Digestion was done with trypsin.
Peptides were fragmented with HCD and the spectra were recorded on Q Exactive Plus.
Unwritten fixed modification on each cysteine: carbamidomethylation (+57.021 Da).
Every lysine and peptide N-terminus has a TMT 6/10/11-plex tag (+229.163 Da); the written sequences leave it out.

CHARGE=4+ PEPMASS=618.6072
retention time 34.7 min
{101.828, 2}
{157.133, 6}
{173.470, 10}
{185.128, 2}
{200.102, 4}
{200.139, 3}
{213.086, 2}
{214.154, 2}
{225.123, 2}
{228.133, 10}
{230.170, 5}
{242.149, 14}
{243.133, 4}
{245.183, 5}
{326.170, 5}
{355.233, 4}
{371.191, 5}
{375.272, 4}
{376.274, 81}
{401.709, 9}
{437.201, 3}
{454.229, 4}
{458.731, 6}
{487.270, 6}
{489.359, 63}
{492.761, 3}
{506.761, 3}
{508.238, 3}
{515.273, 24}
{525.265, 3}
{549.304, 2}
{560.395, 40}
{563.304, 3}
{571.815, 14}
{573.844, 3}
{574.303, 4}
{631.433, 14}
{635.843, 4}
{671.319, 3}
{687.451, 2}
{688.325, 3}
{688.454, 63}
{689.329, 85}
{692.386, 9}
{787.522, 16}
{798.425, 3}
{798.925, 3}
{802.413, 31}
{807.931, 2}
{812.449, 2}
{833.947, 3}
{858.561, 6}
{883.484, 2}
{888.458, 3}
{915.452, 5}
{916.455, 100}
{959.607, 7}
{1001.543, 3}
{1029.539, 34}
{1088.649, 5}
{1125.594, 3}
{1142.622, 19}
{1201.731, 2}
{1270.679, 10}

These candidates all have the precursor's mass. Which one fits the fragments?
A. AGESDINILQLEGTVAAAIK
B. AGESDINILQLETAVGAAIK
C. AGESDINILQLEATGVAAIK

Answer: B
Matched ions (b and y): 16 for A, 19 for B and 17 for C.

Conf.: near certain, 99%
Assignments:
* 916.455 = b7
* 689.329 = b5
* 376.274 = y1
* 489.359 = y2
* 688.454 = y5
* 560.395 = y3
* 1029.539 = b8
* 802.413 = b6
* 1142.622 = b9
* 787.522 = y6
* 631.433 = y4
* 242.149 = internal LQ
* 228.133 = internal IN
* 1270.679 = b10
* 959.607 = y8
* 487.270 = b3
* 858.561 = y7
* 157.133 = internal AI-CO
* 1088.649 = y9
* 245.183 = y2 2+
* 230.170 = intact tag
* 371.191 = internal QLE
* 200.102 = internal GAA
* 355.233 = internal ILQ
* 574.303 = b4
* 243.133 = internal LE
* 200.139 = internal IN-CO
* 888.458 = a7
* 1125.594 = b9-NH3
* 671.319 = b5-H2O
* 1001.543 = a8
* 185.128 = internal AI
* 225.123 = internal LE-H2O
* 1201.731 = y10
* 214.154 = internal LQ-CO